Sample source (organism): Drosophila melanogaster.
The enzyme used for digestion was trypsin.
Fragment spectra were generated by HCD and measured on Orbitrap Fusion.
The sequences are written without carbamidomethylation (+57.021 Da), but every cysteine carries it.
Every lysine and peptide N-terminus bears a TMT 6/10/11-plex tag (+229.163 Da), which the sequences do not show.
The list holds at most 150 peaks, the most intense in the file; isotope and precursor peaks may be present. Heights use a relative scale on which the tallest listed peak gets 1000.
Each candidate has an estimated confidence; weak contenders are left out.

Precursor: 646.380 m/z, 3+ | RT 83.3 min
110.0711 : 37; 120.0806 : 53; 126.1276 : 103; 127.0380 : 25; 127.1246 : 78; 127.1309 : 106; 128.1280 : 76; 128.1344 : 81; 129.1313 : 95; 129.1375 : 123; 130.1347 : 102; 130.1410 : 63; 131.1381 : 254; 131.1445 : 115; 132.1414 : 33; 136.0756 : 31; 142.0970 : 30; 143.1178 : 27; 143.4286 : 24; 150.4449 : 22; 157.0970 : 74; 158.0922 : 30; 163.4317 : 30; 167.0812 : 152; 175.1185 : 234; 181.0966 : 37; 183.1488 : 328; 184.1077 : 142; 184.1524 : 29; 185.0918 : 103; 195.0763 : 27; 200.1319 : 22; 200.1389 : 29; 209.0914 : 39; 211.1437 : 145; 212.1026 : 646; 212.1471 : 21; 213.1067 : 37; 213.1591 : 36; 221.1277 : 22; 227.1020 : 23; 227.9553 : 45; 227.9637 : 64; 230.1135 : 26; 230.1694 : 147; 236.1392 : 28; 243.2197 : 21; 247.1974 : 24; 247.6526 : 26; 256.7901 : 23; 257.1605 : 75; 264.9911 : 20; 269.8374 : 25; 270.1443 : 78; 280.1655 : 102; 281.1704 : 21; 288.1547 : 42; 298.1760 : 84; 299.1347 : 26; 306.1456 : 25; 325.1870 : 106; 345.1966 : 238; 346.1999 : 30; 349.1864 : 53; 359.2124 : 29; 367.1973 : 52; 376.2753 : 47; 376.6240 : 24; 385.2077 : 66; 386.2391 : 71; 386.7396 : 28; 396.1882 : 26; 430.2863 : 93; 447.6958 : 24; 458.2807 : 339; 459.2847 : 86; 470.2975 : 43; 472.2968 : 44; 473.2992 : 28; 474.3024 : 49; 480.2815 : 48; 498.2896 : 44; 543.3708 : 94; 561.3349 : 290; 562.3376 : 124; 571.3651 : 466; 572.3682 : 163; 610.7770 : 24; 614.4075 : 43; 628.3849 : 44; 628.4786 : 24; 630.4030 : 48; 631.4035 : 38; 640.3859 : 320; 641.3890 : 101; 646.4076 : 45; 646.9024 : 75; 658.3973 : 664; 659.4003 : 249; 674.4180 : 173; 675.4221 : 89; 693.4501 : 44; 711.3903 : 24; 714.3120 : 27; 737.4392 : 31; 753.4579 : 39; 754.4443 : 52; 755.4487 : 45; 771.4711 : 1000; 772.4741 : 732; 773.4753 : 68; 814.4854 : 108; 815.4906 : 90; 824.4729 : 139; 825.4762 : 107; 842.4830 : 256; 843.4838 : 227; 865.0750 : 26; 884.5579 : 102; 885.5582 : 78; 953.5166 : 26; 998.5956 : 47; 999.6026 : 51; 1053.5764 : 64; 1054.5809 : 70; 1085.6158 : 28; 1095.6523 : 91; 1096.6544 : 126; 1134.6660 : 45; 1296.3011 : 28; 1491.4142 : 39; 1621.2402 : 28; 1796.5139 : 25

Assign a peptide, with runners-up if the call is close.
DLLSPSPNLPISSIVR (very high, 99%)

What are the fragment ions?
reporter = 126.1276 | reporter = 127.1246 | reporter = 127.1309 | reporter = 128.1280 | reporter = 128.1344 | reporter = 129.1313 | reporter = 129.1375 | reporter = 130.1347 | reporter = 130.1410 | reporter = 131.1381 | reporter = 131.1445 | reporter M+1 = 132.1414 | int. SP-CO = 157.0970 | y1-NH3 = 158.0922 | int. SP-H2O = 167.0812 | y1 = 175.1185 | int. LP-CO = 183.1488 | int. PN-CO = 184.1077 | int. LP-CO M+1 = 184.1524 | int. SP = 185.0918 | int. LP = 211.1437 | int. PN = 212.1026 | int. LP M+1 = 212.1471 | int. PN M+1 = 213.1067 | int. IV = 213.1591 | cleaved tag = 230.1694 | y2-NH3 = 257.1605 | int. ISS-H2O = 270.1443 | int. LSP-H2O = 280.1655 | int. LSP-H2O M+1 = 281.1704 | int. ISS = 288.1547 | int. LSP = 298.1760 | int. SPN = 299.1347 | int. PNL = 325.1870 | b1 = 345.1966 | b1 M+1 = 346.1999 | int. LSPS = 385.2077 | y7++ = 386.2391 | y7++ M+1 = 386.7396 | int. PSPN = 396.1882 | a2 = 430.2863 | b2 = 458.2807 | b2 M+1 = 459.2847 | y4 = 474.3024 | int. PISSI = 498.2896 | a3 = 543.3708 | y5 = 561.3349 | y5 M+1 = 562.3376 | b3 = 571.3651 | b3 M+1 = 572.3682 | a4 = 630.4030 | a4 M+1 = 631.4035 | b4 = 658.3973 | b4 M+1 = 659.4003 | y6 = 674.4180 | y6 M+1 = 675.4221 | b5-H2O = 737.4392 | y7-H2O = 753.4579 | y7-NH3 = 754.4443 | y7-NH3 M+1 = 755.4487 | y7 = 771.4711 | y7 M+1 = 772.4741 | y7 M+2 = 773.4753 | a6 = 814.4854 | a6 M+1 = 815.4906 | b6-H2O = 824.4729 | b6-H2O M+1 = 825.4762 | b6 = 842.4830 | b6 M+1 = 843.4838 | y8 = 884.5579 | y8 M+1 = 885.5582 | y9 = 998.5956 | y9 M+1 = 999.6026 | b8 = 1053.5764 | b8 M+1 = 1054.5809 | y10 = 1095.6523

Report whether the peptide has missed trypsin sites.
None were missed.